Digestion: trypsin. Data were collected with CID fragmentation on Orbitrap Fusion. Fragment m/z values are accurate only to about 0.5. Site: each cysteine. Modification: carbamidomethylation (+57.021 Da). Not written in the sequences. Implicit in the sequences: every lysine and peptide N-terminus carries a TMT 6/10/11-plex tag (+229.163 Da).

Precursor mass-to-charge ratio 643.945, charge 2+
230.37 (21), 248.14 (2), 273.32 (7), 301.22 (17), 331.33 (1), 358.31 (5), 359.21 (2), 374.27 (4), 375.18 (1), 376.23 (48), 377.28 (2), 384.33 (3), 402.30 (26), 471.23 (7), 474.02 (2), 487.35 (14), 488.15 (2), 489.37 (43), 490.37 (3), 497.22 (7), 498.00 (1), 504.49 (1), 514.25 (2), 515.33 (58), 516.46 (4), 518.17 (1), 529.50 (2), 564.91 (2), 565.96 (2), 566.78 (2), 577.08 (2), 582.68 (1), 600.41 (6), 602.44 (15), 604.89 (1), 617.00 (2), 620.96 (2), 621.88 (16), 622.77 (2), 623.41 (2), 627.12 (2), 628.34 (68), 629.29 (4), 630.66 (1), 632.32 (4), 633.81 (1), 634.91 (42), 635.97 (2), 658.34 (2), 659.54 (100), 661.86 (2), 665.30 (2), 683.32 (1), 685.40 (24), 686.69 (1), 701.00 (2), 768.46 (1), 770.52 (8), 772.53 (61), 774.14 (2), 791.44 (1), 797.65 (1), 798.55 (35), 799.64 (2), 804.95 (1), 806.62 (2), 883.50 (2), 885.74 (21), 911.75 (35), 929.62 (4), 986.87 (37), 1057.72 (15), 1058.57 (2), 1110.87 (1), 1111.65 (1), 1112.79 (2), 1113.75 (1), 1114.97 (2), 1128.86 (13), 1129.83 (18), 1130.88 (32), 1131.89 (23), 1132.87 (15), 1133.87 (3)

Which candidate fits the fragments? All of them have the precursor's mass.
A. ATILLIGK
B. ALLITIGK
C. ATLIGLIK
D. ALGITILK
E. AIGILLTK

Choice C, ATLIGLIK.

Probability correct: 0.99
Identified fragments:
659.54 y4
628.34 b4
772.53 y5
515.33 b3
376.23 y1
489.37 y2
634.91 p-H2O^2
986.87 y7
798.55 b6
911.75 b7
402.30 b2
685.40 b5
885.74 y6
301.22 b1
602.44 y3
487.35 a3
770.52 a6
497.22 b3-H2O
273.32 a1
600.41 a4
358.31 y1-H2O
629.29 b4 iso1
374.27 a2
516.46 b3 iso1
384.33 b2-H2O
490.37 y2 iso1
799.64 b6 iso1
377.28 y1 iso1